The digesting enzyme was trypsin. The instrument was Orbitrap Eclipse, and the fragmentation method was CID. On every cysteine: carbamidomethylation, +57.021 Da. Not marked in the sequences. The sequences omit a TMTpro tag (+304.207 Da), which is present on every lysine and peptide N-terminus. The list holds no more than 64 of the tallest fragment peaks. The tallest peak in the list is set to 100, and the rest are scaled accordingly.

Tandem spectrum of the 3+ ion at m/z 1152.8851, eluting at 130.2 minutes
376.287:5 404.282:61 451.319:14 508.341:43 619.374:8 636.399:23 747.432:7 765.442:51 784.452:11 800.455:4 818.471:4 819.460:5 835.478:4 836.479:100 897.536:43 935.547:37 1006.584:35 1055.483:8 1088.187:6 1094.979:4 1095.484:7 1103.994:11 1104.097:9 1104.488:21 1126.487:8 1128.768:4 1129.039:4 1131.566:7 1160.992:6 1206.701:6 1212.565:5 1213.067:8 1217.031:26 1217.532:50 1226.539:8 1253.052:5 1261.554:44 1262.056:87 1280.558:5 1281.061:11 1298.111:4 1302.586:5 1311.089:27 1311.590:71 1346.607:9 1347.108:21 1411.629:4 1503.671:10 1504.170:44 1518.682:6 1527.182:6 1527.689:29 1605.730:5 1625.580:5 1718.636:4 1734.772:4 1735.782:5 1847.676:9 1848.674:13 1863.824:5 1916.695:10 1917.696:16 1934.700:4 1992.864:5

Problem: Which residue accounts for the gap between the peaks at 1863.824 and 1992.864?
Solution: The gap comes to 129.040. The residue that fits is glutamate (E), residue mass 129.043.

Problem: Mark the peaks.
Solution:
- 451.319: y1
- 508.341: y2
- 636.399: y3
- 765.442: y4
- 836.479: y5
- 935.547: y6
- 1006.584: y7
- 1206.701: y9
- 1280.558: y20²⁺
- 1527.182: y25²⁺
- 404.282: b1
- 784.452: b5
- 897.536: b6
- 1605.730: b12
- 1734.772: b13
- 1863.824: b14
- 1992.864: b15
- 619.374: y3-NH3
- 747.432: y4-H2O
- 818.471: y5-H2O
- 819.460: y5-NH3
- 1518.682: y25-NH3²⁺
- 376.287: a1
- 1281.061: y20²⁺ isotope
- 1735.782: b13 isotope

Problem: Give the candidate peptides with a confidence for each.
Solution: {"VPGPELPGS(ph)EEEEEEEESLAVAEQGK": 0.99}

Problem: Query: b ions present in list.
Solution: b1, b5, b6, b12, b13, b14 and b15.

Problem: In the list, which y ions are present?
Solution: y1, y2, y3, y4, y5, y6, y7, y9, y20 and y25.